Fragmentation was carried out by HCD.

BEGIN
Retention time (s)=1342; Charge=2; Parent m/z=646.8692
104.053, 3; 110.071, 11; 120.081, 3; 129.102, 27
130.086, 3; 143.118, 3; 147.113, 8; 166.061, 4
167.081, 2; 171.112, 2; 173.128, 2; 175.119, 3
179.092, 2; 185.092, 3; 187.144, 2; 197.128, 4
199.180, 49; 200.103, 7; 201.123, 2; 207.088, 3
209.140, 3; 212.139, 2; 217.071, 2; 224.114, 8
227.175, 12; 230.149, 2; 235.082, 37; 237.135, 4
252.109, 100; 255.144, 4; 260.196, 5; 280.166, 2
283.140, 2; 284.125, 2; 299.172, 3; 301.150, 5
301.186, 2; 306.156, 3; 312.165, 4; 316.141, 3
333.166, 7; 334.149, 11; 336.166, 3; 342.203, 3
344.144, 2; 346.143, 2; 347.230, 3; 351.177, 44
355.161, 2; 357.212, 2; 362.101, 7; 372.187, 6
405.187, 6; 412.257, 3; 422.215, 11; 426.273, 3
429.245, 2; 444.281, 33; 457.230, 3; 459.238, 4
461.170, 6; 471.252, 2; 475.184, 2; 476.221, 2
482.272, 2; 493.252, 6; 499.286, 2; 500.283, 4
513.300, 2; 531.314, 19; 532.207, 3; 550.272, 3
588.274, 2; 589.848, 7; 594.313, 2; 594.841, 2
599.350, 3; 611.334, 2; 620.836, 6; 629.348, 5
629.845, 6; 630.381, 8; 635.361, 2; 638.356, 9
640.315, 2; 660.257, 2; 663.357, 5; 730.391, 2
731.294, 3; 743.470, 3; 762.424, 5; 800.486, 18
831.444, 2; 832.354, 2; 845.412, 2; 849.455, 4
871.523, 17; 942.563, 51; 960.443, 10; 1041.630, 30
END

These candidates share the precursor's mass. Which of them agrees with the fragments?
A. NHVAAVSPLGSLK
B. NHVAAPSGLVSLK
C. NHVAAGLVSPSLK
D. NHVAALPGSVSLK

Best fit: C
Compare the matched b and y ions: 12 for A, 12 for B, 20 for C and 12 for D.

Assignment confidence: firm, 99%
Labelled peaks: [(110.071, "imm. H"), (129.102, "y1-H2O"), (130.086, "y1-NH3"), (143.118, "int VA-CO"), (147.113, "y1"), (167.081, "int SP-H2O"), (171.112, "int VA"), (173.128, "int SL-CO"), (185.092, "int SP"), (200.103, "int AAG"), (201.123, "int SL"), (209.140, "int HV-CO"), (224.114, "a2"), (235.082, "b2-NH3"), (237.135, "int HV"), (252.109, "b2"), (260.196, "y2"), (299.172, "int VAAG"), (333.166, "b3-H2O"), (334.149, "b3-NH3"), (347.230, "y3"), (351.177, "b3"), (357.212, "int GLVS"), (405.187, "b4-NH3"), (422.215, "b4"), (426.273, "y4-H2O"), (444.281, "y4"), (476.221, "b5-NH3"), (493.252, "b5"), (513.300, "y5-H2O"), (531.314, "y5"), (550.272, "b6"), (589.848, "y12^2"), (630.381, "y6"), (635.361, "a7"), (638.356, "p-NH3^2"), (663.357, "b7"), (743.470, "y7"), (762.424, "b8"), (800.486, "y8"), (831.444, "b9-H2O"), (849.455, "b9"), (871.523, "y9"), (942.563, "y10"), (1041.630, "y11")]